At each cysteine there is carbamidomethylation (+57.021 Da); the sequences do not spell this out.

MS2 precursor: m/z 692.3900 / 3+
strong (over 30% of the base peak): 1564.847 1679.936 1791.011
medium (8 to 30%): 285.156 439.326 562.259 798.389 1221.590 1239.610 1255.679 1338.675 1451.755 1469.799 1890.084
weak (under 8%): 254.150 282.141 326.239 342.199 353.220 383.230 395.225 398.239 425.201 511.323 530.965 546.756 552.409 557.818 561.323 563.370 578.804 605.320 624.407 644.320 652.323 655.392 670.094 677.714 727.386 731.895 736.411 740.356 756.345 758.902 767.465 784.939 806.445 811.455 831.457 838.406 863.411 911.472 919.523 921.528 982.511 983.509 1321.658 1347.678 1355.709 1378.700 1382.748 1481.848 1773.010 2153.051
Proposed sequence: GQVLILLVEQALHVHDYK
Certainty: confident, 99%
Calculated monoisotopic mass: 2074.1575 Da
Error: -4.5 ppm
Cleavages seen: 12 of 17
Protein's organism: Mus musculus
Residues whose order the peaks leave open: G1-Q2, E9-Q10, H13-V14, D16-K18
Interpreted peaks: {"b(3)": 285.156, "internal-LVE": 342.199, "b(4)": 398.239, "y(3)": 425.201, "internal-VLIL": 439.326, "b(5)": 511.323, "y(4)": 562.259, "b(6)": 624.407, "y(6)": 798.389, "y(7)": 911.472, "y(8)": 982.511, "y(10)-H2O": 1221.590, "y(10)": 1239.610, "y(11)-NH3": 1321.658, "y(11)": 1338.675, "y(12)": 1451.755, "y(13)": 1564.847, "y(15)-H2O": 1773.010, "y(15)": 1791.011, "y(16)": 1890.084}

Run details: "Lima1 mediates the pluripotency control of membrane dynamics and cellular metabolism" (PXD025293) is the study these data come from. Origin (species): Mus musculus. Conditions of this sample: treatment: proximity-dependent biotinylation of Lima1 interactors; extract: anti-biotin antibody enrichment of biotinylated peptides. Digested with trypsin. The instrument in this experiment was timsTOF Pro. Multiply charged fragments may be listed at their singly charged m/z, since the data were charge-deconvoluted.